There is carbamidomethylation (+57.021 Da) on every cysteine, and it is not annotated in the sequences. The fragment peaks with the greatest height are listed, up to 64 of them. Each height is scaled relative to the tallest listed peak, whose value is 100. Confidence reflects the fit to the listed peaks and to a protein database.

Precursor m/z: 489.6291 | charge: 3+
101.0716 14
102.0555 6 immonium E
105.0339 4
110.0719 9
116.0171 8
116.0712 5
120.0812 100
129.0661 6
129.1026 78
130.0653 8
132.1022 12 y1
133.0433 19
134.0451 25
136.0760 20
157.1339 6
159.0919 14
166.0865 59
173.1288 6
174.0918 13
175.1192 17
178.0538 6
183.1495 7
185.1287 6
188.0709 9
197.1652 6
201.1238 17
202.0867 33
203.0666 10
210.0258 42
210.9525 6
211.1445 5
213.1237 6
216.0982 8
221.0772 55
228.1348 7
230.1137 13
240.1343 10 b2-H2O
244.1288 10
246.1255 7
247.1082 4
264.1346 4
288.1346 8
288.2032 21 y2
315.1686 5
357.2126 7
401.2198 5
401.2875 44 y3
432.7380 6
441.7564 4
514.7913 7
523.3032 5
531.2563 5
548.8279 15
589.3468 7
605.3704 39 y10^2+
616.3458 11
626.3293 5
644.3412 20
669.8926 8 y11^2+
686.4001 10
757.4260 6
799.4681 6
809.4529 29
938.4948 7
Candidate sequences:
#1 KEPLVRVEDIRL | 0.90
Modified residues: none | Elemental formula: C65H115N19O19 | Error: +2.6 ppm | Bond coverage: 5 of 11 | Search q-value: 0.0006 | Precursor neutral mass: 1465.865 Da | Stretches of unproven order: P3-D9

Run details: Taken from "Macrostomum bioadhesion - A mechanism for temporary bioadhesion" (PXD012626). The biological material was derived from Macrostomum lignano. Sample details: strain: DV1; material: tail tissue; extract: deglycosylated. Proteolytic enzyme: Lys-N. Run on Q Exactive, fragmented with HCD.